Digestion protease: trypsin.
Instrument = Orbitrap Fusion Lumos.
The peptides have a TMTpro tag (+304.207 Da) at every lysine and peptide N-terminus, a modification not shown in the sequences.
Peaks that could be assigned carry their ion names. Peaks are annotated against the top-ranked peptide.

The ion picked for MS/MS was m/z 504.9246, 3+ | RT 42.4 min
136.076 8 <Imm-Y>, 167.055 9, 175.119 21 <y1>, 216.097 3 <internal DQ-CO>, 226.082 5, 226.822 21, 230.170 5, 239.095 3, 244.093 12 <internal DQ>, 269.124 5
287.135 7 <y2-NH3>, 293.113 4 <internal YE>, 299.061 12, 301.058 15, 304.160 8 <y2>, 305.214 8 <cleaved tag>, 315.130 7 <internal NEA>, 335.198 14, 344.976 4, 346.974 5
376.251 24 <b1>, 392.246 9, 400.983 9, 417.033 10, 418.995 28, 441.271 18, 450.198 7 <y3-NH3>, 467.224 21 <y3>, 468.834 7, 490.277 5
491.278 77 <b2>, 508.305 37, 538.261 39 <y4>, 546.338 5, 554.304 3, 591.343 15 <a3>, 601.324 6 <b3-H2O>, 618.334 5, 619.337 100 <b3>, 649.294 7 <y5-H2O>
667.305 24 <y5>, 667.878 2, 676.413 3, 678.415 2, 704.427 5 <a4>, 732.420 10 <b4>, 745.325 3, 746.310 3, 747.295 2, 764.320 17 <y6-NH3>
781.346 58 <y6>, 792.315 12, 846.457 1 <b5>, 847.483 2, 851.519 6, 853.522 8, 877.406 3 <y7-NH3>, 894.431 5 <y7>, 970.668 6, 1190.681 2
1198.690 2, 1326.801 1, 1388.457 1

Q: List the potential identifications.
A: ADQINEAYER (prob. 0.99)

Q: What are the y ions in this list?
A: y1, y2, y3, y4, y5, y6 and y7.

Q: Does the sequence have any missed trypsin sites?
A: No site was missed.

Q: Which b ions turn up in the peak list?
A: b1, b2, b3, b4 and b5.

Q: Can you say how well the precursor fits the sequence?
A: The m/z calculates to 504.9253, so the error is -1.4 ppm.